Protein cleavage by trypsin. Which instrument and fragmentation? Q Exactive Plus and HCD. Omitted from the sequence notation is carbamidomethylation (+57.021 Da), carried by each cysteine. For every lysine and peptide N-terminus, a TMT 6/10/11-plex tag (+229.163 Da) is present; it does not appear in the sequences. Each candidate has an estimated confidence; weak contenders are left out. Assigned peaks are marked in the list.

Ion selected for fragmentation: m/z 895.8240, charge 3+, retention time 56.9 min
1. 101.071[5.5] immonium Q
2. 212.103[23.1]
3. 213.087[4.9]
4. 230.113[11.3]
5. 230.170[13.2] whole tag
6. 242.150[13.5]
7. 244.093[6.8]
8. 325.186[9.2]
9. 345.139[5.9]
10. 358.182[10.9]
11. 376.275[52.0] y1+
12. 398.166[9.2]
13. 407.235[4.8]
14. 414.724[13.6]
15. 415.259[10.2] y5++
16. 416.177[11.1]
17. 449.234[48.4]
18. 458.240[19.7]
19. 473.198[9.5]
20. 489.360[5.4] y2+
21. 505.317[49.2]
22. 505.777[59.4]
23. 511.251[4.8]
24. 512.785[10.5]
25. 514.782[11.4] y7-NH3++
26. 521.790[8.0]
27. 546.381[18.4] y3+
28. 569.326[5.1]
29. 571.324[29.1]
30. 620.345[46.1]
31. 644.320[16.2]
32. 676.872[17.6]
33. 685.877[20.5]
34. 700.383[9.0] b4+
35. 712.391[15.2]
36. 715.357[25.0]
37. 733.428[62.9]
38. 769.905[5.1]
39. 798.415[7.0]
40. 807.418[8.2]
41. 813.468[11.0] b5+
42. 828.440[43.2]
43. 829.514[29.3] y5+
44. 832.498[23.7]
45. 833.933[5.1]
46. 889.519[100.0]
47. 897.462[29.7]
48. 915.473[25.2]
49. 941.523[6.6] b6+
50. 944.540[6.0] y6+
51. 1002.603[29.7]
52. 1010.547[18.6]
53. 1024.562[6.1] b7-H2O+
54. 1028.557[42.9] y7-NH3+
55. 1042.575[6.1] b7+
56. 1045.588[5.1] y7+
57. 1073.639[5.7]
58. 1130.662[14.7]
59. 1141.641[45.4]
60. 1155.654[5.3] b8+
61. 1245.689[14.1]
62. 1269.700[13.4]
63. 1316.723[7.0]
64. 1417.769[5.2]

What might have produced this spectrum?
INNEIQTILDEQTDPWGIK
Estimated probability: 0.99

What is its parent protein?
Slipin family protein (DQK91_04150, A0A6P1ZNI5), residues 135 to 153.

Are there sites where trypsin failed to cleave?
No missed sites.